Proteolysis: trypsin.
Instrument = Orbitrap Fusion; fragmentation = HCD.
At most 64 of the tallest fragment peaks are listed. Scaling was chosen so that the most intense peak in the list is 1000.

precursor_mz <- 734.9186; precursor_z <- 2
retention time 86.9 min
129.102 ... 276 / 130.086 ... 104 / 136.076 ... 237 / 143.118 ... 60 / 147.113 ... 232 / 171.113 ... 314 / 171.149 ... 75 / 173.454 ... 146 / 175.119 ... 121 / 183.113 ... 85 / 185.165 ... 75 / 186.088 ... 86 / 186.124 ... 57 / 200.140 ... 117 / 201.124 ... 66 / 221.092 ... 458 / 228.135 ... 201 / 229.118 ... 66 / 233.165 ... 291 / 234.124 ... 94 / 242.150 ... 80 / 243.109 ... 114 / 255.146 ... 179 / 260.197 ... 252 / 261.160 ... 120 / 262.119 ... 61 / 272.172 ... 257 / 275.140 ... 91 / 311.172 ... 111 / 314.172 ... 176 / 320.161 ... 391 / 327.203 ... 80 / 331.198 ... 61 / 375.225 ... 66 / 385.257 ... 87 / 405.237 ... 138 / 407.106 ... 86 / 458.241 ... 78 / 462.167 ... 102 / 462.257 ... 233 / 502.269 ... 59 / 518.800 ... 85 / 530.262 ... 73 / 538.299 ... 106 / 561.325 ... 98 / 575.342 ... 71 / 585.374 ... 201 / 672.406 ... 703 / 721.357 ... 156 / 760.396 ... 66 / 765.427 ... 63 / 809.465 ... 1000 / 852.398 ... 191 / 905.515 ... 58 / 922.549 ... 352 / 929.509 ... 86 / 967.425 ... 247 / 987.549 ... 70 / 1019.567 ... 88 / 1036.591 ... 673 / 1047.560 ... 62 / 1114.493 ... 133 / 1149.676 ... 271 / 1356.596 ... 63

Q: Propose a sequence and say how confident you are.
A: YGVINLHSSLLPR, firm, 99%

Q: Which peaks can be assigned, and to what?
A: {"imm. Y": 136.076, "y1": 175.119, "SL-18 internal": 183.113, "IN-28 internal": 200.140, "SL internal": 201.124, "b2": 221.092, "IN internal": 228.135, "y2-17": 255.146, "y2": 272.172, "b3": 320.161, "VIN internal": 327.203, "y3": 385.257, "y7(2+)": 405.237, "y9(2+)": 518.800, "b5-17": 530.262, "y10(2+)": 575.342, "y5": 585.374, "y6": 672.406, "y7": 809.465, "y8-17": 905.515, "y8": 922.549, "y9-17": 1019.567, "y9": 1036.591, "y10": 1149.676}
Another precursor seems to contribute: IGANFDMC[Carbamidomethyl]VSDIK, charge 2, m/z 735.34; its peaks: y1 147.113, b2 171.113, b3 242.150, y2 260.197, y3 375.225, y4 462.257, y5 561.325, y6 721.357, y7 852.398, y8 967.425, y9 1114.493, y12 1356.596